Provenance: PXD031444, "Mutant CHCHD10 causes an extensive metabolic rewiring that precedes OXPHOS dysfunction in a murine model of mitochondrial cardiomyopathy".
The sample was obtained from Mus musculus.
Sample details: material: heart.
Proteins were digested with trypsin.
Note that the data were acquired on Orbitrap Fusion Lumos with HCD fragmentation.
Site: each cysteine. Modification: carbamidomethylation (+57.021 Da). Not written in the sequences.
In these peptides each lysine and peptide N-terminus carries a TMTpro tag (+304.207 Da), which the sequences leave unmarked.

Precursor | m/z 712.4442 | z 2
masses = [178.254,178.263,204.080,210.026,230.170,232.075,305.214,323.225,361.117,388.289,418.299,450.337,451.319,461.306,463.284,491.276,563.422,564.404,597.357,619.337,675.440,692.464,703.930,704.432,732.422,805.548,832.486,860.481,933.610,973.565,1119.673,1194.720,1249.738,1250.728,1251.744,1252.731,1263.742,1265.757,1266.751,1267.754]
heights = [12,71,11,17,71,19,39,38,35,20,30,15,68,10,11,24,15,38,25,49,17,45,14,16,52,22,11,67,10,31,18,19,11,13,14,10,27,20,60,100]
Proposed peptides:
#1 GEQIQLK | 99%
Mods: only the fixed ones
Formula: C51[13C]14H112N12[15N]4O18
Matched intensity: 43%
Bonds covered: 5 of 6
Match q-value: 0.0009
Explained peaks: y1 (451.32); y2 (564.40); y3 (692.46); y4 (805.55); y5 (933.61); b2 (491.28); b3 (619.34); b4 (732.42); b5 (860.48); b6 (973.57); y3-17 (675.44); a2 (463.28); a4 (704.43); a5 (832.49); precursor-17(2+) (703.93); intact tag (305.21)